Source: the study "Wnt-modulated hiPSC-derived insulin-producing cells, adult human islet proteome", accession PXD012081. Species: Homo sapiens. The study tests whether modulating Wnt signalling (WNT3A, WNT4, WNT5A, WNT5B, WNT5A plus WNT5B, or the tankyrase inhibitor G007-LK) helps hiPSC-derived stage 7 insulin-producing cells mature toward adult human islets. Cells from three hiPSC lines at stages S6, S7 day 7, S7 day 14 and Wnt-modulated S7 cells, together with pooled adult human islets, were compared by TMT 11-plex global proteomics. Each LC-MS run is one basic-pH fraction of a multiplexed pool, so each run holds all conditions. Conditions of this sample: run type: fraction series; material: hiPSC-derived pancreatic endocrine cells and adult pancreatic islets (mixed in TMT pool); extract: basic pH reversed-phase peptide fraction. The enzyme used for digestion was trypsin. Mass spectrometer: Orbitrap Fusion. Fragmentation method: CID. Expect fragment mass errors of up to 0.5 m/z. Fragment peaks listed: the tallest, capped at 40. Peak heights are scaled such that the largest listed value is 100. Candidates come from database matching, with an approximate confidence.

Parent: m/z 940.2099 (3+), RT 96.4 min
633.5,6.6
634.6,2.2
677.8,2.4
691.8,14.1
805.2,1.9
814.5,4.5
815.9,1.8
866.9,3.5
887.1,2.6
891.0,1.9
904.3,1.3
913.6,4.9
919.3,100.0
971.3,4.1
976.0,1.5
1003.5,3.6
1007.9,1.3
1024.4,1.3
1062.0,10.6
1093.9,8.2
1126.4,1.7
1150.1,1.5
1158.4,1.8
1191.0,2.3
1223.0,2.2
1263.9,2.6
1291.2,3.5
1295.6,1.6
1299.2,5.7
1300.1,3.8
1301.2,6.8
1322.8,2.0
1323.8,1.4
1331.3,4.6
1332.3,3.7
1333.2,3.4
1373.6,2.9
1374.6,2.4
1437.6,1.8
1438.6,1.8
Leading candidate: [+229.1629]-NLK[+229.1629]PIK[+229.1629]PM[+15.9949]QFLGDEETVR
Certainty: 90%
Molecular formula: C118[13C]12H215N28[15N]3O35S
Calculated mass: 2817.6031 Da
Intensity explained: 16%
Backbone bonds with an ion: 4 of 17
Measured neutral mass: 2817.608 Da
Residues the ladder does not order: N1-K3, P4-K6, P7-D13, T16-R18
Labelled peaks:
- 691.8: b6^2
- 1093.9: b13^2
- 633.5: y5
- 814.5: b3
- 634.6: y5+i
- 1223.0: b15^2